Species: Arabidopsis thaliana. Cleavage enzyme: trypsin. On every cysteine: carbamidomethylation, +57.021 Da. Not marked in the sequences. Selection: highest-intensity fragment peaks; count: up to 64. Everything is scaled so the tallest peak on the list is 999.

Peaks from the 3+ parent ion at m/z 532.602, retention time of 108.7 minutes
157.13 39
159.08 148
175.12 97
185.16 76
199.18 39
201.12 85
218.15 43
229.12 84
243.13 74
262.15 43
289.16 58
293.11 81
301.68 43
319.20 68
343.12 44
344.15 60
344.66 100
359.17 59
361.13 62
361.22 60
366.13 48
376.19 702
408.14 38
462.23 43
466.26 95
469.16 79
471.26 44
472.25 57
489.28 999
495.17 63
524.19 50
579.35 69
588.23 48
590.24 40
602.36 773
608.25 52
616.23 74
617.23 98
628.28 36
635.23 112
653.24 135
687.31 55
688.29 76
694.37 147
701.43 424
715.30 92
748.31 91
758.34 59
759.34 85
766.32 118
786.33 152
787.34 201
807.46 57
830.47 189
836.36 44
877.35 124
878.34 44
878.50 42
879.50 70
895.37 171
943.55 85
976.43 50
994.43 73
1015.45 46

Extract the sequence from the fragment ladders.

The uncharged mass of the precursor at m/z 532.602 (3+) is 1594.784 Da.

Beginning at water plus a proton (19.018), read the y ions from the C-terminus:
y1 175.12: +156.10 = R
y2 289.16: +114.04 = N
y3 376.19: +87.03 = S
y4 489.28: +113.09 = L/I
y5 602.36: +113.08 = L/I
y6 701.43: +99.07 = V
y7 830.47: +129.04 = E
y8 943.55: +113.08 = L/I
What is left from the last y ion to MH+: 652.24 = residues left unassigned

Here is the b series, read from the N-terminus and starting from a proton (1.007):
b2 159.08: +158.07 = maybe A + S, or G + T; order not shown
b4 361.13: +202.05 = maybe D + S; order not shown
b5 524.19: +163.06 = Y
b6 653.24: +129.05 = E
b7 766.32: +113.08 = L/I
b8 895.37: +129.05 = E
b9 994.43: +99.06 = V

What the steps support is {158.07}{202.05}YELEVLLSNR; they leave the rest open. Each L may be isoleucine.

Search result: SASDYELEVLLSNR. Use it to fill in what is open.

158.07 = SA (calculated 158.069)
202.05 = SD (calculated 202.059)
Peptide mass: 1594.784 Da (calculated).

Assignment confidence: confident
Matched peaks: 489.28 [y4], 602.36 [y5], 376.19 [y3], 701.43 [y6], 830.47 [y7], 895.37 [b8], 159.08 [b2], 653.24 [b6], 877.35 [b8-H2O], 766.32 [b7], 635.23 [b6-H2O], 175.12 [y1], 748.31 [b7-H2O], 943.55 [y8], 201.12 [int. LS], 229.12 [int. EV], 293.11 [int. YE], 243.13 [int. EL], 994.43 [b9], 495.17 [int. SDYE], 361.13 [b4], 359.17 [y3-NH3], 289.16 [y2], 472.25 [y4-NH3], 976.43 [b9-H2O], 524.19 [b5], 366.13 [int. SDY], 343.12 [b4-H2O], 301.68 [y5++], 408.14 [int. DYE]